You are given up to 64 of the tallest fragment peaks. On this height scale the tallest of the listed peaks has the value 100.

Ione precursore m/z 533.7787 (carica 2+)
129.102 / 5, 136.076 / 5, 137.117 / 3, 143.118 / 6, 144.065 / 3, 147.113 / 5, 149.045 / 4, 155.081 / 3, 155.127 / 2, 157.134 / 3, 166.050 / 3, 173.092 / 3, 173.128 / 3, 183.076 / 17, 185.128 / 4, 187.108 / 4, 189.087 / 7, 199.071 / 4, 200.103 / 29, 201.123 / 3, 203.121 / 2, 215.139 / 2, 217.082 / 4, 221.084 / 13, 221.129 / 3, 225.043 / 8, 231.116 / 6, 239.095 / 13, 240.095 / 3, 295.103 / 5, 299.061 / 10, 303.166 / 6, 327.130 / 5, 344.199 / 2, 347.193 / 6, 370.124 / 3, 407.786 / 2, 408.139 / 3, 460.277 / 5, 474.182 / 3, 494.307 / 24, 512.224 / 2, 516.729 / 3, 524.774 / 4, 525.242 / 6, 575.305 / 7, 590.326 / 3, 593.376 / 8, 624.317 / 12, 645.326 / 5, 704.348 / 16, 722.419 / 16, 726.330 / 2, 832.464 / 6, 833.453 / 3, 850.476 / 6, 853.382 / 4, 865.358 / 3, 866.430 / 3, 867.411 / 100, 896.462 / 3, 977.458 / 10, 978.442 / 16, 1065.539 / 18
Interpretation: DTQEVPLEK(+8)
How sure: 99%
Formula: C39[13C]6H75N9[15N]2O18
Calculated monoisotopic mass: 1065.5434 Da
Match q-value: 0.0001
Residues the ladder does not order: D1-T2, P6-E8
Explained peaks: 137.12 is y1-H2O, 155.13 is y1, 189.09 is a2, 199.07 is b2-H2O, 217.08 is b2, 327.13 is b3-H2O, 474.18 is b4, 494.31 is y4, 524.77 is precursor-H2O^2, 593.38 is y5, 722.42 is y6, 832.46 is y7-H2O, 833.45 is y7-NH3, 850.48 is y7

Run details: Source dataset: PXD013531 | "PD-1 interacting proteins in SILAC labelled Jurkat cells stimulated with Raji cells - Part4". The biological material was derived from Homo sapiens. Cleavage enzyme: trypsin. Spectrometer: Orbitrap Fusion Lumos. The peak lists were processed by MaxQuant, which moves fragments of known charge to their 1+ m/z.